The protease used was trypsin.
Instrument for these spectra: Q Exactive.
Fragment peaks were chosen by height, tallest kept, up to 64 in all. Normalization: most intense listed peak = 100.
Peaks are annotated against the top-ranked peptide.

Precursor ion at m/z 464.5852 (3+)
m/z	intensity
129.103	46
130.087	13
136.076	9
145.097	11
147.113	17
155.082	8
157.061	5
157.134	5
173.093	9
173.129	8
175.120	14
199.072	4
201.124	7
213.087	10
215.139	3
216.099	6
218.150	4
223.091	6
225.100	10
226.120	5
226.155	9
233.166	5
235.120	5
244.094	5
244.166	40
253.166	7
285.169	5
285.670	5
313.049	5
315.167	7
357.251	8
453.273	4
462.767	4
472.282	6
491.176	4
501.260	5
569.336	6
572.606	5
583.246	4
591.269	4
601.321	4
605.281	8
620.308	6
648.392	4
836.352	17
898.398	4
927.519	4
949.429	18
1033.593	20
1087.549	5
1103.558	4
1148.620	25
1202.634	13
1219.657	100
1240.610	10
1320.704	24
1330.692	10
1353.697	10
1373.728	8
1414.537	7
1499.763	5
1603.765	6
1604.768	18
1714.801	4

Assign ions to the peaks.
y1 175.120
y7(2+) 453.273
y8 1033.593
y9 1148.620
y10 1219.657
y11 1320.704
b2 173.093
y10-NH3 1202.634
y10-H2O(2+) 601.321
b2-H2O 155.082
b3-H2O 226.120
a2 145.097

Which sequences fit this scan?
  ATADQTRNFLVR, 0.99

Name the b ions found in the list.
b2.

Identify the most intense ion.
For m/z 1219.657, the assignment is y10: the last 10 residues (ADQTRNFLVR), charge 1+.

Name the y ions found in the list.
y1, y7, y8, y9, y10 and y11.

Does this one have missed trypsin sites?
After R7; 1 in total.